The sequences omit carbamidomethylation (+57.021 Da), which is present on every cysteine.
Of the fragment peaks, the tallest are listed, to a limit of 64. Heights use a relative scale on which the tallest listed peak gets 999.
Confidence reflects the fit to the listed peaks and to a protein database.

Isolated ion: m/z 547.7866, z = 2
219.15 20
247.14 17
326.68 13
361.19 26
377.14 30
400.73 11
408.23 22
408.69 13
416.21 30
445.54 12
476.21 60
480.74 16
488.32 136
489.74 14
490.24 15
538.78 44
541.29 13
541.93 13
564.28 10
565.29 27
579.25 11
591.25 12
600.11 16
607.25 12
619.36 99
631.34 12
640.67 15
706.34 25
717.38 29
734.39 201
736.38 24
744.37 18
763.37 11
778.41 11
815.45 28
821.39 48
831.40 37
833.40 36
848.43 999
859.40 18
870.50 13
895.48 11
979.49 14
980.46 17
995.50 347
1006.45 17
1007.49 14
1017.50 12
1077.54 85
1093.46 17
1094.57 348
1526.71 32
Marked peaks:
a2: 219.15
b2: 247.14
b3: 361.19
int(FND): 377.14
y6-NH3 2+: 416.21
b4: 476.21
y3: 488.32
y7-NH3 2+: 489.74
y7-NH3 2+ M+1: 490.24
precursor-H2O 2+: 538.78
a5: 579.25
b5: 607.25
y4: 619.36
y5: 734.39
b6: 821.39
y6-NH3: 831.40
y6: 848.43
y7: 995.50
precursor: 1094.57
Sequences that fit:
#1 VFNDMK(+86.04)VR | high, 90%
Mods: hydroxyisobutyrylation on K6; Formula: C48H79N13O14S; Cleavages seen: 6 of 7; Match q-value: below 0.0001; Observed mass: 1093.559 Da; Residues the ladder does not order: V7-R8

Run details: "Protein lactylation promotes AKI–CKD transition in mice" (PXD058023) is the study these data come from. The sample was prepared from Mus musculus. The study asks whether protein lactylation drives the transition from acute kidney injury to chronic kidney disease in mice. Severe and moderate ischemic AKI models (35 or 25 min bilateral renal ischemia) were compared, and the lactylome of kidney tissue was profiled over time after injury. Experimental condition: material: kidney. The digesting enzyme was trypsin. Instrument of acquisition: timsTOF Pro. Processing: isotope clusters collapsed and converted to charge 1; other peaks left as measured.